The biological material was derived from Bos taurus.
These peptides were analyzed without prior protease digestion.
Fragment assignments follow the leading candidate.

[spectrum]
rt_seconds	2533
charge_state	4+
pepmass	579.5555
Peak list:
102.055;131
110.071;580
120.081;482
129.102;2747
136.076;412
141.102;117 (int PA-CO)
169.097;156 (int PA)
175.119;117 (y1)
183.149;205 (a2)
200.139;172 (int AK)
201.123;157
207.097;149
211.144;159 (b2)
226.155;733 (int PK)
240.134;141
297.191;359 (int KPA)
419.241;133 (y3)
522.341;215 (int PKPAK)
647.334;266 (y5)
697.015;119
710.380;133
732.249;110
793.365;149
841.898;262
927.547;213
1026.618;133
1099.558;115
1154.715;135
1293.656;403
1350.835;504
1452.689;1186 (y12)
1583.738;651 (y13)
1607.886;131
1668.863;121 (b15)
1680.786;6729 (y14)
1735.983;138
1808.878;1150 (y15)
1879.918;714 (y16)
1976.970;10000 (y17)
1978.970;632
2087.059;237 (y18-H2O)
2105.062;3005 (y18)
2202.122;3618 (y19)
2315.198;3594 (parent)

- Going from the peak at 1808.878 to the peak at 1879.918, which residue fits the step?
  The spacing comes out at 71.040. That corresponds to alanine (A), residue mass 71.037.

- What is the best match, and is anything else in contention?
  LPKPAKPMSQMRMATPMLMR, 0.99

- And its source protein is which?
  Ia antigen-associated invariant chain (CD74, A0A3Q1MEG8), residues 81 to 100 (other genes whose proteins hold it: 1).

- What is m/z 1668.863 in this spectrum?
  The peak at m/z 1668.863 is the ion b15, which here means the first 15 residues (LPKPAKPMSQMRMAT), charge 1+.